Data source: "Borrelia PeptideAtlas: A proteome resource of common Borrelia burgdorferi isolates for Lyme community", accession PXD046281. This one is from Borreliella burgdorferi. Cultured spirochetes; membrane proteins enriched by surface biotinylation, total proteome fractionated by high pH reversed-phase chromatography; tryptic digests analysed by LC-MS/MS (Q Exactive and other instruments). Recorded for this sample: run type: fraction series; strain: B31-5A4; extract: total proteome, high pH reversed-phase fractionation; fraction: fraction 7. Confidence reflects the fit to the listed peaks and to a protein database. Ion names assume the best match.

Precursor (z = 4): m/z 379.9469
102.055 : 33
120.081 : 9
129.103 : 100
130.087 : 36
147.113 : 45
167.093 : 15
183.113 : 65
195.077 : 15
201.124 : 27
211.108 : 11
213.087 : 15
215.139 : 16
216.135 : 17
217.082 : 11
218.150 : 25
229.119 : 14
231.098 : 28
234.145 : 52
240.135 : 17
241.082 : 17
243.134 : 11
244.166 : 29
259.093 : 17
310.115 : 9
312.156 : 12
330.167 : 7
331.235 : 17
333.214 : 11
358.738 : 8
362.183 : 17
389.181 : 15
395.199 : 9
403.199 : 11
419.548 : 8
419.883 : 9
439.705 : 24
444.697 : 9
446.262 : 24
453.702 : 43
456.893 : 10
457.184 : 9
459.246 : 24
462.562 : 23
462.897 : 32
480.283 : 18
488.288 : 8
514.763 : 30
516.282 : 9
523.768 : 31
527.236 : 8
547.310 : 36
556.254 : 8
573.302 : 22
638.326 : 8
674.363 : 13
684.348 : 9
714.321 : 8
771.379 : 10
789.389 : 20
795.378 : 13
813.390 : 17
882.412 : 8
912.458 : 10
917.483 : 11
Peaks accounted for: y4 at 446.262 | y6 at 674.363 | y7 at 789.389 | y7^2 at 395.199 | y8 at 917.483 | y8^2 at 459.246 | y9^2 at 523.768 | y10^2 at 573.302 | y2-H2O at 229.119 | y7-H2O at 771.379 | y9-H2O^2 at 514.763 | a2 at 243.134 | immonium E at 102.055
Leading candidate: [Acetyl]-IDTVEKN[Deamidated]LN[Deamidated]AKID
Match probability: 90%
Molecular formula: C65H109N15O26 | Mass error: -5.5 ppm | Matched intensity: 20%